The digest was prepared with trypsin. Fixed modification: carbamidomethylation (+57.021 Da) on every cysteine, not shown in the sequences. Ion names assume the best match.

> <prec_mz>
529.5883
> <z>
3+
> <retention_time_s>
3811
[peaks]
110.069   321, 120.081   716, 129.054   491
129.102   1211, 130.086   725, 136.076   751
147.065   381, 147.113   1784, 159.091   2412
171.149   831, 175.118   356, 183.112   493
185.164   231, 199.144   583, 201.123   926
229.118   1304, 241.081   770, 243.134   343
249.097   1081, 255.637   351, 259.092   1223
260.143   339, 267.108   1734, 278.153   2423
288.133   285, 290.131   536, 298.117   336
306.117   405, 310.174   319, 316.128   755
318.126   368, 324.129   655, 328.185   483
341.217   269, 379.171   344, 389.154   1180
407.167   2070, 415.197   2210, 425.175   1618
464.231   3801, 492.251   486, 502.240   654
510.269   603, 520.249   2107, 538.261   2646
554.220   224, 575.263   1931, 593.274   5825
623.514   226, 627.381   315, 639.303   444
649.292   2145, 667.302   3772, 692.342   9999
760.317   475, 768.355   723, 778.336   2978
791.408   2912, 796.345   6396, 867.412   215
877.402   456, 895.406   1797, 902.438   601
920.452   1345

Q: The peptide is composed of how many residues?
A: Residue count: 13.

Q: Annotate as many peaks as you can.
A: 692.342 y5; 796.345 b7; 593.274 y4; 464.231 y3; 667.302 b6; 778.336 b7-H2O; 791.408 y6; 538.261 b5; 278.153 y2; 159.091 immonium W; 415.197 internal VEW; 649.292 b6-H2O; 520.249 b5-H2O; 407.167 b4-H2O; 575.263 y4-H2O; 895.406 b8; 147.113 y1; 267.108 b2; 425.175 b4; 920.452 y7; 229.118 internal EV; 259.092 internal EE; 129.102 y1-H2O; 249.097 b2-H2O; 201.123 internal EV-CO; 171.149 internal VV-CO; 241.081 internal EE-H2O; 316.128 internal EW; 130.086 y1-NH3; 768.355 a7; 324.129 b3; 510.269 a5; 902.438 y7-H2O; 199.144 internal VV; 290.131 internal WM-CO; 328.185 internal EVV; 877.402 b8-H2O; 306.117 b3-H2O; 318.126 internal WM; 243.134 internal LE; 260.143 y2-H2O; 298.117 internal EW-H2O; 310.174 internal EVV-H2O; 288.133 y4-H2O^2

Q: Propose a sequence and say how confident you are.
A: EHGTLEEVVEWMK [almost certain, 99%]